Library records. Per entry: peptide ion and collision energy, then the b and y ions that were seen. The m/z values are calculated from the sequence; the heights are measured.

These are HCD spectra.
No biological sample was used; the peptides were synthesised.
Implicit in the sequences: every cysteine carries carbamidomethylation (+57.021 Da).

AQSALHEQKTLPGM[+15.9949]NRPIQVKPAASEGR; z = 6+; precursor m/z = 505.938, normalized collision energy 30
175.119[2] (y(1))
200.103[29] (b(2))
224.611[2] (y(4)^2)
232.140[13] (y(2))
260.130[1] (y(5)^2)
287.135[3] (b(3))
304.661[1] (b(6)^2)
344.175[51] (y(7)^2)
361.183[6] (y(3))
403.219[1] (b(11)^3)
408.222[6] (y(8)^2)
448.215[17] (y(4))
497.259[7] (b(9)^2)
508.286[4] (y(14)^3)
519.252[16] (y(5))
521.786[2] (y(10)^2)
547.783[3] (b(10)^2)
557.298[5] (y(15)^3)
576.305[13] (y(16)^3)
590.289[14] (y(6))
604.325[3] (b(11)^2)
608.315[1] (b(6))
608.656[100] (y(17)^3)
626.854[3] (y(12)^2)
646.351[7] (y(18)^3)
663.683[2] (b(18)^3)
680.034[4] (y(19)^3)
687.342[60] (y(7))
706.369[2] (b(19)^3)
722.732[1] (y(20)^3)
815.437[2] (y(8))
865.416[1] (b(8))
912.481[4] (y(17)^2)

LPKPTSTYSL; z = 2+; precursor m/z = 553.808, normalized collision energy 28
132.102[35] (y(1))
211.144[11] (b(2))
219.134[100] (y(2))
339.239[13] (b(3))
363.213[2] (b(7)^2)
382.197[11] (y(3))
444.745[7] (b(8)^2)
488.261[24] (b(9)^2)
497.266[84] (y(9)^2)
537.340[5] (b(5))
624.372[5] (b(6))
671.325[1] (y(6))
725.419[34] (b(7))
768.377[29] (y(7))
888.483[68] (b(8))
896.472[26] (y(8))
975.515[36] (b(9))
993.525[56] (y(9))

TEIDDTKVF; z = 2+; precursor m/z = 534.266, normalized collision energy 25
166.086[17] (y(1))
231.098[100] (b(2))
265.155[5] (y(2))
344.182[9] (b(3))
362.679[1] (y(6)^2)
393.250[3] (y(3))
402.193[2] (b(7)^2)
419.221[10] (y(7)^2)
451.727[4] (b(8)^2)
459.209[3] (b(4))
483.743[1] (y(8)^2)
494.297[9] (y(4))
574.235[2] (b(5))
609.324[9] (y(5))
675.283[4] (b(6))
724.351[44] (y(6))
803.378[7] (b(7))
837.435[81] (y(7))
902.447[15] (b(8))
966.478[3] (y(8))

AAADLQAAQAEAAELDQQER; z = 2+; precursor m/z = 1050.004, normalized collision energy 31
143.081[12] (b(2))
175.119[15] (y(1))
214.119[10] (b(3))
304.162[8] (y(2))
329.146[42] (b(4))
432.220[13] (y(3))
442.230[34] (b(5))
560.279[51] (y(4))
570.288[35] (b(6))
641.325[36] (b(7))
675.306[25] (y(5))
694.326[6] (y(12)^2)
712.362[20] (b(8))
788.390[32] (y(6))
840.421[16] (b(9))
911.458[13] (b(10))
917.432[40] (y(7))
988.469[47] (y(8))
1040.501[13] (b(11))
1059.506[57] (y(9))
1188.549[65] (y(10))
1259.586[100] (y(11))
1387.645[72] (y(12))
1458.682[84] (y(13))
1529.719[87] (y(14))
1657.778[24] (y(15))

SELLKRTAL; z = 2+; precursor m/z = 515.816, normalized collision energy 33
132.102[8] (y(1))
203.139[3] (y(2))
217.082[100] (b(2))
294.695[4] (y(5)^2)
304.187[1] (y(3))
330.166[39] (b(3))
351.237[17] (y(6)^2)
364.227[2] (b(6)^2)
407.779[50] (y(7)^2)
414.751[2] (b(7)^2)
443.250[4] (b(4))
450.269[6] (b(8)^2)
460.288[26] (y(4))
472.300[12] (y(8)^2)
588.383[83] (y(5))
701.467[86] (y(6))
727.446[2] (b(6))
814.551[61] (y(7))
828.494[1] (b(7))
899.531[2] (b(8))
943.594[2] (y(8))

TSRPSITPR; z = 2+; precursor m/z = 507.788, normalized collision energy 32
175.119[15] (y(1))
189.087[10] (b(2))
272.172[10] (y(2))
335.698[15] (y(6)^2)
345.188[38] (b(3))
372.206[2] (b(7)^2)
373.219[5] (y(3))
413.748[6] (y(7)^2)
420.732[1] (b(8)^2)
457.264[7] (y(8)^2)
529.273[3] (b(5))
573.336[6] (y(5))
642.357[12] (b(6))
670.388[100] (y(6))
743.405[33] (b(7))
840.457[2] (b(8))

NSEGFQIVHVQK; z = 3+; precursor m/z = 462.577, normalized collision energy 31
147.113[34] (y(1))
202.082[28] (b(2))
256.153[14] (y(4)^2)
275.171[30] (y(2))
305.687[9] (y(5)^2)
331.125[10] (b(3))
362.229[9] (y(6)^2)
374.240[48] (y(3))
426.259[14] (y(7)^2)
499.793[19] (y(8)^2)
511.299[98] (y(4))
528.303[49] (y(9)^2)
592.825[3] (y(10)^2)
610.367[100] (y(5))
636.341[6] (y(11)^2)
723.451[76] (y(6))
851.510[33] (y(7))
998.578[3] (y(8))
1055.600[12] (y(9))

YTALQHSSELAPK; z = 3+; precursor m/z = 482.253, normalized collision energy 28
147.113[13] (y(1))
244.166[35] (y(2))
265.118[21] (b(2))
315.203[5] (y(3))
428.287[2] (y(4))
434.730[8] (y(8)^2)
498.759[7] (y(9)^2)
555.301[17] (y(10)^2)
590.820[100] (y(11)^2)
641.344[70] (y(12)^2)
644.361[4] (y(6))
731.393[11] (y(7))
868.452[14] (y(8))

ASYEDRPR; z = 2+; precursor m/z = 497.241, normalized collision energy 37
159.076[26] (b(2))
175.119[100] (y(1))
272.154[35] (y(4)^2)
272.172[46] (y(2))
336.675[15] (y(5)^2)
418.206[45] (y(6)^2)
428.273[28] (y(3))
461.723[77] (y(7)^2)
672.342[33] (y(5))
722.310[16] (b(6))
819.363[15] (b(7))

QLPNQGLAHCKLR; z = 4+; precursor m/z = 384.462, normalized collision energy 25
175.119[48] (y(1))
242.150[22] (b(2))
288.203[8] (y(2))
288.668[7] (y(4)^2)
339.203[18] (b(3))
357.197[44] (y(5)^2)
392.716[100] (y(6)^2)
416.298[8] (y(3))
431.900[54] (y(11)^3)
449.258[30] (y(7)^2)
453.246[14] (b(4))
454.243[17] (b(12)^3)
469.594[4] (y(12)^3)
477.769[94] (y(8)^2)
541.798[10] (y(9)^2)
576.329[30] (y(4))
581.304[6] (b(5))
598.819[20] (y(10)^2)
638.326[6] (b(6))
713.388[8] (y(5))

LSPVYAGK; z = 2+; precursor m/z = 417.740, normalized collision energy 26
147.113[2] (y(1))
201.123[22] (b(2))
204.134[4] (y(2))
269.155[1] (y(5)^2)
275.171[6] (y(3))
317.682[100] (y(6)^2)
361.198[6] (y(7)^2)
438.235[27] (y(4))
537.303[13] (y(5))
634.356[62] (y(6))
721.388[10] (y(7))